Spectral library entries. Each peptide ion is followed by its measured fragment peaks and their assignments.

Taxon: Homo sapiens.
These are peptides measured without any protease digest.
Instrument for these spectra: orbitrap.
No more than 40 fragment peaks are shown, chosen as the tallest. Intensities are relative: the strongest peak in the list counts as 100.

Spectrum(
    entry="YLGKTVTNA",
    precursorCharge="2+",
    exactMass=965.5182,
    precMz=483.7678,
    mzs=[70.066, 74.061, 84.045, 84.081, 86.097, 87.056, 90.056, 110.072, 129.103, 136.076, 143.155, 170.045, 186.124, 187.072, 201.125, 204.098, 216.100, 249.160, 277.155, 305.147, 368.230, 386.242, 444.997, 469.279, 487.294, 566.300, 573.337, 584.304, 601.330, 602.314, 655.343, 672.371, 673.359, 690.379, 745.425, 763.434, 784.406, 786.440, 803.466, 878.468],
    intensities=[4, 5, 2, 13, 26, 7, 4, 4, 9, 100, 10, 4, 7, 6, 3, 9, 3, 75, 11, 3, 4, 7, 6, 5, 4, 4, 2, 3, 4, 6, 3, 3, 7, 43, 4, 3, 7, 2, 10, 3],
    annotation=["", "Imm-T", "", "Imm-K-NH3", "Imm-L/I", "Imm-N", "y1", "", "", "Imm-Y", "", "", "int GK", "y2-NH3", "int TV", "y2", "int TN", "a2", "b2", "y3", "", "int GKTV", "", "", "", "", "", "", "", "", "", "y7-H2O", "y7-NH3", "y7", "b7-H2O", "b7", "", "y8-NH3", "y8", ""]
)
Confidence: 0.99

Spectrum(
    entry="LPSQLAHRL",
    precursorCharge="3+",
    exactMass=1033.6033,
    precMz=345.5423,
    mzs=[72.081, 84.046, 84.082, 84.091, 86.097, 101.072, 105.067, 120.082, 129.103, 136.076, 157.097, 169.087, 183.103, 185.093, 213.135, 216.098, 219.135, 249.102, 251.097, 259.159, 288.203, 295.141, 302.202, 313.150, 328.179, 356.198, 425.262, 426.237, 496.300, 609.385, 719.429, 720.404, 737.442, 771.425, 807.449, 808.445, 824.478, 834.455, 903.497, 921.528],
    intensities=[5, 4, 4, 3, 100, 7, 5, 7, 4, 3, 10, 7, 2, 8, 3, 12, 3, 4, 8, 2, 4, 10, 2, 8, 12, 4, 19, 5, 33, 32, 11, 4, 16, 6, 3, 13, 62, 2, 3, 73],
    annotation=["", "Imm-Q-NH3", "", "", "Imm-L/I", "Imm-Q", "", "", "", "", "int PS-CO", "", "", "int PS", "y3^2+", "int SQ", "", "", "", "", "y2", "int PSQ-H2O", "", "int PSQ", "", "", "y3", "b4", "y4", "y5", "", "", "y6", "", "y7-NH3", "", "y7", "", "", "y8"]
)
Confidence: 0.99

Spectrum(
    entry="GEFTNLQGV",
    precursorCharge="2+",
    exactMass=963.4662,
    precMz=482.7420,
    mzs=[72.082, 84.046, 86.097, 101.072, 102.056, 118.087, 120.081, 129.103, 132.102, 141.066, 143.118, 157.098, 159.077, 175.108, 187.072, 189.124, 200.140, 216.098, 217.077, 228.135, 231.114, 240.135, 242.150, 249.124, 285.157, 286.138, 303.168, 329.183, 334.140, 345.157, 363.167, 417.176, 476.254, 490.260, 531.220, 587.285, 644.310, 645.290, 662.313, 751.408],
    intensities=[81, 25, 73, 24, 11, 72, 89, 74, 10, 32, 10, 13, 58, 100, 69, 10, 14, 18, 9, 14, 9, 12, 18, 15, 29, 12, 16, 12, 13, 9, 20, 8, 11, 8, 10, 10, 11, 9, 10, 12],
    annotation=["Imm-V", "Imm-E-H2O", "Imm-L/I", "Imm-Q", "Imm-E", "y1", "Imm-F", "", "", "", "", "y2-H2O", "a2", "y2", "b2", "", "int NL-CO", "int TN", "", "int NL", "int FT-H2O", "", "int LQ", "int FT", "y3-H2O", "y3-NH3", "y3", "int TNL", "b3", "int FTN-H2O", "int FTN", "b4-H2O", "int FTNL", "", "b5-H2O", "", "b6-H2O", "b6-NH3", "b6", ""]
)
Confidence: 0.99

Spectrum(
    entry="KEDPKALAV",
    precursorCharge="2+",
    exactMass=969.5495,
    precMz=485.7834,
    mzs=[72.082, 84.082, 86.097, 101.108, 102.056, 110.072, 118.087, 129.103, 139.124, 143.119, 157.134, 173.129, 185.129, 189.124, 226.155, 240.135, 297.192, 356.147, 373.173, 410.278, 453.320, 481.315, 585.375, 596.343, 598.402, 634.318, 651.343, 669.357, 737.424, 740.395, 754.446, 782.442, 808.458, 825.483, 842.464, 853.476, 871.479, 924.554, 953.536, 970.561],
    intensities=[32, 100, 53, 11, 7, 7, 26, 94, 10, 8, 19, 11, 23, 33, 20, 16, 8, 11, 40, 13, 8, 19, 21, 7, 41, 12, 19, 24, 14, 13, 17, 32, 26, 63, 8, 9, 13, 8, 39, 82],
    annotation=["Imm-V", "Imm-K-NH3", "Imm-L/I", "a1", "Imm-E", "", "y1", "", "", "", "", "", "", "y2", "", "b2-H2O", "int PKA", "b3-NH3", "b3", "int PKAL", "", "int PKALA", "", "", "", "", "b6-H2O", "b6", "", "", "a7", "b7", "", "a8", "y8", "b8", "", "", "", "prec"]
)
Confidence: 0.99

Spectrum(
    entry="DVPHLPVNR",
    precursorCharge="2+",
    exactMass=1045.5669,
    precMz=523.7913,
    mzs=[84.046, 86.097, 110.072, 120.081, 129.103, 166.062, 173.129, 175.119, 187.108, 201.124, 207.125, 215.103, 223.157, 235.119, 251.150, 348.203, 434.291, 449.214, 468.258, 485.284, 514.789, 534.303, 562.302, 598.367, 683.456, 735.426, 745.411, 814.472, 832.479, 846.401, 931.559, 1046.574],
    intensities=[1, 3, 2, 3, 1, 6, 2, 4, 16, 1, 4, 3, 2, 40, 4, 7, 1, 4, 2, 53, 1, 1, 1, 35, 3, 38, 7, 2, 100, 1, 1, 15],
    annotation=["", "Imm-L/I", "Imm-H", "", "", "", "", "y1", "a2", "", "int PH-CO", "b2", "int HL-CO", "int PH", "int HL", "int PHL", "", "b4", "y4-NH3", "y4", "prec-H2O^2+", "a5", "b5", "y5", "", "y6", "", "", "y7", "", "", "prec"]
)
Confidence: 0.99